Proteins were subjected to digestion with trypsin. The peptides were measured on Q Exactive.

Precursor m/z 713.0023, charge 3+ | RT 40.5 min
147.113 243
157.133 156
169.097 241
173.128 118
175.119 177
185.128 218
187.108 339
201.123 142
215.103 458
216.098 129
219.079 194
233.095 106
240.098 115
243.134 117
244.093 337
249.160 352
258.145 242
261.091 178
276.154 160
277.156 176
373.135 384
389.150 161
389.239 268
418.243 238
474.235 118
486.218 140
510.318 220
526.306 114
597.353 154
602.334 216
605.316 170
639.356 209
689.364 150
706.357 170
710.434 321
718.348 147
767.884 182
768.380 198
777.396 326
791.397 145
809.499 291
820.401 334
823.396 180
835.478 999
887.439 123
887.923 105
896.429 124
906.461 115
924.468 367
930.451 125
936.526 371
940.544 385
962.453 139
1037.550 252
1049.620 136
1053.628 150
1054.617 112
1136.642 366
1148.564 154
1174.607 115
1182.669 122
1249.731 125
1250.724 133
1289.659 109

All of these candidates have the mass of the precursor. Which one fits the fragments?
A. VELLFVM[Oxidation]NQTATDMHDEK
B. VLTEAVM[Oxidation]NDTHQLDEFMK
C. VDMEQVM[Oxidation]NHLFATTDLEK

C
The counts of b and y ions that match are 2 for A, 1 for B and 13 for C.

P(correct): 99%
Annotation: 147.113 y1, 276.154 y2, 389.239 y3, 605.316 y5, 706.357 y6, 777.396 y7, 924.468 y8, 1037.550 y9, 1174.607 y10, 718.348 y12 2+, 767.884 y13 2+, 896.429 y15 2+, 215.103 b2, 258.145 y2-H2O, 906.461 y8-H2O, 823.396 y14-NH3 2+, 887.439 y15-H2O 2+, 887.923 y15-NH3 2+, 187.108 a2, 389.150 int MEQ, 768.380 y13 2+ iso1
Another precursor seems to contribute: IATTNSGELLSLTPVEHVVR/3 at m/z 712.73, with 175.119 y1, 185.128 b2, 639.356 y5, 835.478 y7, 936.526 y8, 1136.642 y10, 1249.731 y11